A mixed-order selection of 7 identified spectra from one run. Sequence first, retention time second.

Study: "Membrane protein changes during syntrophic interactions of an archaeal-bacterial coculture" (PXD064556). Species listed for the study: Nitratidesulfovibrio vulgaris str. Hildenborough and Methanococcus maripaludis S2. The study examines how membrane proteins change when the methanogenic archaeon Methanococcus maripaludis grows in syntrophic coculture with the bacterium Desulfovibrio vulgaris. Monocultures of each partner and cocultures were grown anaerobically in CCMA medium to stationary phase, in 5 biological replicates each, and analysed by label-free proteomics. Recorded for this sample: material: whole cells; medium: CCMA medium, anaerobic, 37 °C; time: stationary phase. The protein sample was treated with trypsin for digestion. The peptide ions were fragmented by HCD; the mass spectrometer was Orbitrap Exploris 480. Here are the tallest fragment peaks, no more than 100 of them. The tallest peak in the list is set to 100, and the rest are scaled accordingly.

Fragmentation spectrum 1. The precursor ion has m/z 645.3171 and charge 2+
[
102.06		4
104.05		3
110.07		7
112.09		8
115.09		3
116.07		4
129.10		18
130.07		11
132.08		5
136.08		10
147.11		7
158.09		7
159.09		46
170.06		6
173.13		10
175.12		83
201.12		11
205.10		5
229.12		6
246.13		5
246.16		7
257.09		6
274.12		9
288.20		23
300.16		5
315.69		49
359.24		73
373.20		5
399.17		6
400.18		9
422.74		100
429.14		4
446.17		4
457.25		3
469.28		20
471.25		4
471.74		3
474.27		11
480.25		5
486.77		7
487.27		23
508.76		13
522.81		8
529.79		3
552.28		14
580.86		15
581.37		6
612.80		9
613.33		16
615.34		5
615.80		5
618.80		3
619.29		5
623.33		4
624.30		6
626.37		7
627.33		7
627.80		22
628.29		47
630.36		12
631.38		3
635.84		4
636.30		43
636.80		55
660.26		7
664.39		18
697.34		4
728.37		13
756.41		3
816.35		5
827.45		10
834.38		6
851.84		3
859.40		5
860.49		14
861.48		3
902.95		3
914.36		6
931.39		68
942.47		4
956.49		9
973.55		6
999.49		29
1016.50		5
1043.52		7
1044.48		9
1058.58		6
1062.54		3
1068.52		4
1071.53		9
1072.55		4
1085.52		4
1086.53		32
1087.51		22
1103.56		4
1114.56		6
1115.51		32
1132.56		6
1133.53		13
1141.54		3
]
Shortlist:
1) WSGDVDRDIAR [0.99]
Identified fragments: 112.09 [imm. R-NH3] | 158.09 [y1-NH3+] | 159.09 [imm. W] | 175.12 [y1+] | 246.13 [a2+] | 246.16 [y2+] | 274.12 [b2+] | 300.16 [internal-DIA] | 315.69 [y5++] | 359.24 [y3+] | 373.20 [y6++] | 400.18 [b7-NH3++] | 422.74 [y7++] | 446.17 [b4+] | 471.25 [y8-H2O++] | 471.74 [y8-NH3++] | 474.27 [y4+] | 480.25 [y8++] | 508.76 [y9++] | 552.28 [y10++] | 630.36 [y5+] | 636.80 [parent-NH3++] | 660.26 [b6+] | 728.37 [y6-NH3+] | 827.45 [y7-NH3+] | 931.39 [b8+] | 942.47 [y8-NH3+] | 999.49 [y9-NH3+] | 1044.48 [b9+] | 1086.53 [y10-NH3+] | 1087.51 [a10+] | 1115.51 [b10+]
Recorded at 16.9 min

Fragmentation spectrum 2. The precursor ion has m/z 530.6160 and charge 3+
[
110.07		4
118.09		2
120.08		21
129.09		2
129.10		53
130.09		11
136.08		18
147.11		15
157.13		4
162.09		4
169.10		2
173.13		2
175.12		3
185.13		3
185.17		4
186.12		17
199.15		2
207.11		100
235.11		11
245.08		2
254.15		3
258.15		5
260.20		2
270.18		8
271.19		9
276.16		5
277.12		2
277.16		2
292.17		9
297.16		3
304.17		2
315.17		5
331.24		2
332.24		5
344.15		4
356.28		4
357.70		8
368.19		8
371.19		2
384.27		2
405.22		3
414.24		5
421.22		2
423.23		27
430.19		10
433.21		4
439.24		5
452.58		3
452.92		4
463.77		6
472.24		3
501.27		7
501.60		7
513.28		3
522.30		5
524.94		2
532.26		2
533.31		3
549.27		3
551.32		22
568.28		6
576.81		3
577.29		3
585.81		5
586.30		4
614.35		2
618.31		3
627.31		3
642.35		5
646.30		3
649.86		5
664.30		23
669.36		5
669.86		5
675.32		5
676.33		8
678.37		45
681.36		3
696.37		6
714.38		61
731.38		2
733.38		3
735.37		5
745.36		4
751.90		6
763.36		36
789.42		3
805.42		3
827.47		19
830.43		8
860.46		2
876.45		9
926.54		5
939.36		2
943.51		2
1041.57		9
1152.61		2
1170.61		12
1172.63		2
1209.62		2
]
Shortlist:
1) SFGKEDVIYKFEK [0.99]
Identified fragments: 120.08 [imm. F] | 129.10 [y1-H2O+] | 130.09 [y1-NH3+] | 136.08 [imm. Y] | 147.11 [y1+] | 186.12 [internal-GK] | 207.11 [a2+] | 235.11 [b2+] | 245.08 [internal-ED] | 258.15 [y2-H2O+] | 276.16 [y2+] | 277.12 [internal-FE] | 277.16 [internal-IY] | 292.17 [internal-YK] | 297.16 [internal-GKE-H2O] | 315.17 [internal-GKE] | 344.15 [internal-EDV] | 357.70 [y5++] | 414.24 [y6++] | 423.23 [y3+] | 430.19 [internal-GKED] | 439.24 [internal-YKF] | 452.58 [y11+++] | 452.92 [y11+++ 13C] | 463.77 [y7++] | 472.24 [internal-KEDV] | 501.60 [y12+++] | 524.94 [parent-NH3+++] | 533.31 [y4-H2O+] | 549.27 [b5+] | 551.32 [y4+] | 568.28 [internal-YKFE] | 576.81 [y9-H2O++] | 585.81 [y9++] | 649.86 [y10++] | 664.30 [b6+] | 669.36 [y11-H2O++] | 669.86 [y11-NH3++] | 678.37 [y11++] | 696.37 [y5-H2O+] | 714.38 [y5+] | 735.37 [a7+] | 745.36 [b7-H2O+] | 751.90 [y12++] | 763.36 [b7+] | 827.47 [y6+] | 876.45 [b8+] | 926.54 [y7+] | 1041.57 [y8+] | 1152.61 [y9-H2O+] | 1170.61 [y9+]
Recorded at 23.0 min

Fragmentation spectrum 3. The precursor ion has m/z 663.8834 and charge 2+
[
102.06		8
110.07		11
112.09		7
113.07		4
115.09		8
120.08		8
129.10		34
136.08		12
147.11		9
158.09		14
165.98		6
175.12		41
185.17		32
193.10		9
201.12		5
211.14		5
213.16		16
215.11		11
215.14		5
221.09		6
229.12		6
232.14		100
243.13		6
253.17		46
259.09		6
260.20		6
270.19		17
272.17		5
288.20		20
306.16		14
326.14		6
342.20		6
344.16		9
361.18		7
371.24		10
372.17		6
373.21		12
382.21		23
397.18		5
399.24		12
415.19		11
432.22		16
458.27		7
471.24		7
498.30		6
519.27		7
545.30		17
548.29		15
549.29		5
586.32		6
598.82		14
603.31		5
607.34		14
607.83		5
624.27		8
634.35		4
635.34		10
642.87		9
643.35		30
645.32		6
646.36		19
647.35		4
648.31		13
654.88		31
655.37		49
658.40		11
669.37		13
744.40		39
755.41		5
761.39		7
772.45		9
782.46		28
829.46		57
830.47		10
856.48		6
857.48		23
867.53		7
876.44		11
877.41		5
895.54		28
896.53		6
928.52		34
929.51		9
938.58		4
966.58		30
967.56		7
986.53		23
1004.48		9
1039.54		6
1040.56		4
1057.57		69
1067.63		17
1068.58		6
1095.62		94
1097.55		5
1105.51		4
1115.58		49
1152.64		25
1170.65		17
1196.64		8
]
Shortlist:
1) LREVGNLLAEGR [0.99]
Identified fragments: 102.06 [imm. E] | 112.09 [imm. R-NH3] | 158.09 [y1-NH3+] | 175.12 [y1+] | 201.12 [internal-EV-CO] | 215.11 [y2-NH3+] | 229.12 [internal-EV] | 232.14 [y2+] | 253.17 [b2-NH3+] | 270.19 [b2+] | 344.16 [y3-NH3+] | 361.18 [y3+] | 371.24 [a3+] | 382.21 [b3-NH3+] | 399.24 [b3+] | 415.19 [y4-NH3+] | 432.22 [y4+] | 498.30 [b4+] | 545.30 [y5+] | 598.82 [y11-NH3++] | 607.34 [y11++] | 654.88 [parent-H2O++] | 655.37 [parent-NH3++] | 658.40 [y6+] | 669.37 [b6+] | 755.41 [y7-NH3+] | 782.46 [b7+] | 829.46 [y8+] | 895.54 [b8+] | 928.52 [y9+] | 938.58 [a9+] | 966.58 [b9+] | 1039.54 [y10-H2O+] | 1057.57 [y10+] | 1067.63 [a10+] | 1095.62 [b10+] | 1152.64 [b11+] | 1196.64 [y11-NH3+]
Likely co-fragmented peptide: VIEELTGQSPVR (2+), giving 213.16 [b2+] | 342.20 [b3+] | 471.24 [b4+] | 643.35 [y6+] | 744.40 [y7+] | 857.48 [y8+] | 986.53 [y9+] | 1115.58 [y10+]
Recorded at 21.4 min

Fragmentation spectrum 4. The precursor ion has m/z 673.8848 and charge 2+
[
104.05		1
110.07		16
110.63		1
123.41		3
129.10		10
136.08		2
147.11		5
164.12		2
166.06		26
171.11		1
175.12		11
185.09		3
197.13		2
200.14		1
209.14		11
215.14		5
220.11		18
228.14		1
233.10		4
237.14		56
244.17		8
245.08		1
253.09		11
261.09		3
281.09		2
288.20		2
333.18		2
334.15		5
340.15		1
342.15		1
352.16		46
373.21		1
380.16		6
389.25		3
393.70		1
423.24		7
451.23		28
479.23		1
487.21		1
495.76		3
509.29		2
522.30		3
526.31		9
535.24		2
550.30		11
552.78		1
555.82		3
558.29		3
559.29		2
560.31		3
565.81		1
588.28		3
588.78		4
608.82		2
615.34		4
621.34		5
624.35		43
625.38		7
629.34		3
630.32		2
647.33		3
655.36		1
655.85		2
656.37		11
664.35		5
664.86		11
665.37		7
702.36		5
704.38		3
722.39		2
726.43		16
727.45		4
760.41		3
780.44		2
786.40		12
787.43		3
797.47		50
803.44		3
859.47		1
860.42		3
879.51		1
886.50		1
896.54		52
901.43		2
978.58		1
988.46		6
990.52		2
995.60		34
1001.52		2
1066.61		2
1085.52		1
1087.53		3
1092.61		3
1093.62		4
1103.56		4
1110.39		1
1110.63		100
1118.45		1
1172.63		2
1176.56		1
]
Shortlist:
1) VHDVVATVHTLR [0.99]
Identified fragments: 110.07 [imm. H] | 171.11 [internal-VA] | 175.12 [y1+] | 197.13 [internal-TL-H2O] | 209.14 [a2+] | 215.14 [internal-TL] | 237.14 [b2+] | 253.09 [internal-HD] | 288.20 [y2+] | 334.15 [b3-H2O+] | 352.16 [b3+] | 389.25 [y3+] | 423.24 [a4+] | 451.23 [b4+] | 509.29 [y4-NH3+] | 522.30 [a5+] | 526.31 [y4+] | 550.30 [b5+] | 555.82 [y10++] | 615.34 [y11-H2O++] | 621.34 [b6+] | 624.35 [y11++] | 625.38 [y5+] | 665.37 [parent-NH3++] | 704.38 [b7-H2O+] | 722.39 [b7+] | 726.43 [y6+] | 780.44 [y7-NH3+] | 797.47 [y7+] | 803.44 [b8-H2O+] | 879.51 [y8-NH3+] | 896.54 [y8+] | 978.58 [y9-NH3+] | 995.60 [y9+] | 1092.61 [y10-H2O+] | 1093.62 [y10-NH3+] | 1110.63 [y10+]
Likely co-fragmented peptide: EMVSDPEGVQEK (2+), giving 147.11 [y1+] | 261.09 [b2+] | 560.31 [y5+] | 786.40 [y7+] | 901.43 [y8+] | 988.46 [y9+] | 1087.53 [y10+]
Recorded at 14.0 min

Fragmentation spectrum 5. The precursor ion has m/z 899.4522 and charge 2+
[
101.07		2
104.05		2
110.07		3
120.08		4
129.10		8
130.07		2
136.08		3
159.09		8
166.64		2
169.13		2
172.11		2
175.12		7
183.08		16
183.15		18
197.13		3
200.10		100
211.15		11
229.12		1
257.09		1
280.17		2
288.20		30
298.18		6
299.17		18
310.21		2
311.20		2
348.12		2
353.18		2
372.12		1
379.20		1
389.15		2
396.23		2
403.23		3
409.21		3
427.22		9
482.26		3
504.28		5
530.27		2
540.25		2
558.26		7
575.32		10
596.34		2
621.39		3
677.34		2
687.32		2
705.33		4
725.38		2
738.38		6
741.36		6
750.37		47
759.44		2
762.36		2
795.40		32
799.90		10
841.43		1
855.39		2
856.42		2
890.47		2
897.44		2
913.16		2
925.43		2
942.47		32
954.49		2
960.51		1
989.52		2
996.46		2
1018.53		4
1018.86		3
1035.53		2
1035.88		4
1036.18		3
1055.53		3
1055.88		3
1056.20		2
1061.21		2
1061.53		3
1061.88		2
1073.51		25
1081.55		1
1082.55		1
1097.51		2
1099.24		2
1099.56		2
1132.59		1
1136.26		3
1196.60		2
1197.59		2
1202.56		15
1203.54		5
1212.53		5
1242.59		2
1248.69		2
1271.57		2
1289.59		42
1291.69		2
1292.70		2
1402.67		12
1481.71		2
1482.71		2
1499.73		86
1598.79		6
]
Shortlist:
1) AQVPLSEMFGYATDLR [0.99]
Identified fragments: 101.07 [imm. Q] | 104.05 [imm. M] | 120.08 [imm. F] | 136.08 [imm. Y] | 169.13 [internal-VP-CO] | 172.11 [a2+] | 175.12 [y1+] | 183.08 [b2-NH3+] | 183.15 [internal-PL-CO] | 197.13 [internal-VP] | 200.10 [b2+] | 211.15 [internal-PL] | 229.12 [internal-DL] | 280.17 [internal-PLS-H2O] | 288.20 [y2+] | 298.18 [internal-PLS] | 299.17 [b3+] | 310.21 [internal-VPL] | 348.12 [internal-SEM] | 379.20 [b4-NH3+] | 396.23 [b4+] | 403.23 [y3+] | 427.22 [internal-PLSE] | 504.28 [y4+] | 558.26 [internal-PLSEM] | 575.32 [y5+] | 596.34 [b6+] | 705.33 [internal-PLSEMF] | 725.38 [b7+] | 738.38 [y6+] | 741.36 [y13-H2O++] | 750.37 [y13++] | 795.40 [y7+] | 799.90 [y14++] | 856.42 [b8+] | 942.47 [y8+] | 1073.51 [y9+] | 1202.56 [y10+] | 1271.57 [y11-H2O+] | 1289.59 [y11+] | 1402.67 [y12+] | 1481.71 [y13-H2O+] | 1482.71 [y13-NH3+] | 1499.73 [y13+] | 1598.79 [y14+]
Recorded at 42.6 min

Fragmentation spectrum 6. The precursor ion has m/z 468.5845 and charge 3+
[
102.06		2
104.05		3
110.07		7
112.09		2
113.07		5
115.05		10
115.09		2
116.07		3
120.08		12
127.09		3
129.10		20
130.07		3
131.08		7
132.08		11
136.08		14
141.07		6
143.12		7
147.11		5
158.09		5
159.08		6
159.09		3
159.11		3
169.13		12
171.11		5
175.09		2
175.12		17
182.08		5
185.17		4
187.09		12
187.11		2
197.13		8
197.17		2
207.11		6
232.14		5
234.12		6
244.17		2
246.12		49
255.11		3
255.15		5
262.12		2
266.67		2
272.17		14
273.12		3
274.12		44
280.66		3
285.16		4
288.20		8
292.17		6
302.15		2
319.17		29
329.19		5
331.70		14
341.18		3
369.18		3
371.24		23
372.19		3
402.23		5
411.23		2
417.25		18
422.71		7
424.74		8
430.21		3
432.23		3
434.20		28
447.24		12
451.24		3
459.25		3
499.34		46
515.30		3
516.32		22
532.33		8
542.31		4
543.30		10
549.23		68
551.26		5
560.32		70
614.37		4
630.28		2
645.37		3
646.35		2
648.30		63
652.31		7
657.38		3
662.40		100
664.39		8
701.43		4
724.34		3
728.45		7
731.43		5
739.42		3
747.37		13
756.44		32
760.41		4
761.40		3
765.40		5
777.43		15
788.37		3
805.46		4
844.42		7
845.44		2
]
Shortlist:
1) KFNGLPVVDDSGR [0.99]
Identified fragments: 112.09 [imm. R-NH3] | 120.08 [imm. F] | 158.09 [y1-NH3+] | 175.12 [y1+] | 232.14 [y2+] | 280.66 [b5++] | 285.16 [internal-NGL] | 302.15 [y3-NH3+] | 319.17 [y3+] | 329.19 [b6++] | 411.23 [internal-PVVD] | 422.71 [y8++] | 430.21 [b4-NH3+] | 432.23 [internal-FNGL] | 434.20 [y4+] | 447.24 [b4+] | 532.33 [a5+] | 542.31 [b5-H2O+] | 543.30 [b5-NH3+] | 549.23 [y5+] | 560.32 [b5+] | 630.28 [y6-H2O+] | 648.30 [y6+] | 657.38 [b6+] | 728.45 [a7+] | 739.42 [b7-NH3+] | 747.37 [y7+] | 756.44 [b7+] | 844.42 [y8+]
Recorded at 22.3 min

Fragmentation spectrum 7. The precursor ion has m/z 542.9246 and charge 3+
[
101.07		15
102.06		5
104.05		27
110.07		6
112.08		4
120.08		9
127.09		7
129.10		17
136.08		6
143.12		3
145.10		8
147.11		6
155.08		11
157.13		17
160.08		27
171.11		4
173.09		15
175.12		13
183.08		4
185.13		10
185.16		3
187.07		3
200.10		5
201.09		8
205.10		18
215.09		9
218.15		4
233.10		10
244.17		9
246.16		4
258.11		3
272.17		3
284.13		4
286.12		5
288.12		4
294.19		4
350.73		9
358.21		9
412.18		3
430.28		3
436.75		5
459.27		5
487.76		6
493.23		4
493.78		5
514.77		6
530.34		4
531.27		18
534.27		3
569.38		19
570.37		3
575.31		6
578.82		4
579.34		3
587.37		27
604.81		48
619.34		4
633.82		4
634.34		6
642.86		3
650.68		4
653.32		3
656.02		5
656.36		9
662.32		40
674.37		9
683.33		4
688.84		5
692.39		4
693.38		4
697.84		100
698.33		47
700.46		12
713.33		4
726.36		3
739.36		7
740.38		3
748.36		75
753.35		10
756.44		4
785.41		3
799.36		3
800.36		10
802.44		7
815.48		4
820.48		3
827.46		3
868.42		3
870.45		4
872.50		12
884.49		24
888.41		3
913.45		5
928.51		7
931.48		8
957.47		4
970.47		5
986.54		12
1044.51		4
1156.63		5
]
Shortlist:
1) MTADFSSGDREALAR [0.99]
Identified fragments: 102.06 [imm. E] | 104.05 [imm. M] | 120.08 [imm. F] | 145.10 [internal-TA-CO] | 155.08 [internal-TA-H2O] | 173.09 [internal-TA] | 175.12 [y1+] | 183.08 [internal-EA-H2O] | 187.07 [internal-AD] | 201.09 [internal-EA] | 205.10 [a2+] | 215.09 [b2-H2O+] | 233.10 [b2+] | 246.16 [y2+] | 286.12 [b3-H2O+] | 288.12 [internal-TAD] | 358.21 [y6++] | 430.28 [y4+] | 487.76 [y9++] | 531.27 [y10++] | 604.81 [y11++] | 662.32 [y12++] | 688.84 [y13-H2O++] | 697.84 [y13++] | 739.36 [y14-H2O++] | 748.36 [y14++] | 870.45 [y8-NH3+] | 957.47 [y9-NH3+] | 1044.51 [y10-NH3+]
Likely co-fragmented peptide: LAQSEQKVQGLNGDIGNLRK (4+), giving 147.11 [y1+] | 185.13 [b2+] | 530.34 [y4+] | 587.37 [y5+] | 815.48 [y7+] | 872.50 [y8+] | 884.49 [b8+] | 986.54 [y9+]
Recorded at 18.6 min